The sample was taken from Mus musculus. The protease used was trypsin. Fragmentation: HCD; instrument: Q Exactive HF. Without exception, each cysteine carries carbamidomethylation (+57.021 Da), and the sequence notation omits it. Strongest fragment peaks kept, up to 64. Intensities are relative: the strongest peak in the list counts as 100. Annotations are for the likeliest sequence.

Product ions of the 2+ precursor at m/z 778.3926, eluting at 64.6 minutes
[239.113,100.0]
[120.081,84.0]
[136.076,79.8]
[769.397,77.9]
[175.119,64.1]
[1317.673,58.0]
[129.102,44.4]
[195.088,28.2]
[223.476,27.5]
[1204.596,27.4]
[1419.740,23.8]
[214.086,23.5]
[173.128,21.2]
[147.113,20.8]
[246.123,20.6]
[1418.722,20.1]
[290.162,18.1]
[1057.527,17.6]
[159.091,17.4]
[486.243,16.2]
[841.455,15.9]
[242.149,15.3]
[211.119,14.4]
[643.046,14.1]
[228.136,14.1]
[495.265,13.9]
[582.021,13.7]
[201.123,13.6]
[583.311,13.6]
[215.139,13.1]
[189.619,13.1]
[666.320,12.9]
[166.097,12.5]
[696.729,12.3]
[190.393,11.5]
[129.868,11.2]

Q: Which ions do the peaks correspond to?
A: 175.119 y1 +R | 486.243 y4 +SSH | 841.455 y7 +LLE | 1057.527 y9 +SE | 1204.596 y10 +F | 1317.673 y11 +L | 1418.722 y12 +T | 239.113 b2 +HT | 211.119 a2 | 769.397 parent-H2O++ | 215.139 int(TL) | 120.081 immonium F

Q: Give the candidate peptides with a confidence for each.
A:
1. HTLFSELLESSHR - 99%

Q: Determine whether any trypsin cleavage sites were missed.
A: No, none.